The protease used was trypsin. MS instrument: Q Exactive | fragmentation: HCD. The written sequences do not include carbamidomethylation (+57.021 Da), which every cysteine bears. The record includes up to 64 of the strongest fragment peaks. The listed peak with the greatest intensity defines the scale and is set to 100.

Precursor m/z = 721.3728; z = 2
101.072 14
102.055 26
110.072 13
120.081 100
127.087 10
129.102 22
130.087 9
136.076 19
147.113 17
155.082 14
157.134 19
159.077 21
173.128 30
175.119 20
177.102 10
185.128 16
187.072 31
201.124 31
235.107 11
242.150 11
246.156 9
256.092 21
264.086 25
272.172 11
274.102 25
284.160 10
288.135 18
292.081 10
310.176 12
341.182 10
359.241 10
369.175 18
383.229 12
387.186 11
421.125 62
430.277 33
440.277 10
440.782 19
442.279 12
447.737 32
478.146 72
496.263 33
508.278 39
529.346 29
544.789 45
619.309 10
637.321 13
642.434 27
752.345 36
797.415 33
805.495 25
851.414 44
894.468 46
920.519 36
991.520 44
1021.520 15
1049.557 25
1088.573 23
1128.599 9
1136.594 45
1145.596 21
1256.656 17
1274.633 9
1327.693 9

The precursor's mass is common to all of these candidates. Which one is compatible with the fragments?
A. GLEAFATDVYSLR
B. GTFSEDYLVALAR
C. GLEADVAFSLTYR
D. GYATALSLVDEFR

B; GTFSEDYLVALAR.

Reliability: 0.99
Ion assignments:
  102.055 E immonium
  120.081 F immonium
  136.076 Y immonium
  159.077 b2
  175.119 y1
  246.156 y2
  288.135 b3-H2O
  359.241 y3
  430.277 y4
  529.346 y5
  642.434 y6
  805.495 y7
  920.519 y8
  1049.557 y9
  1136.594 y10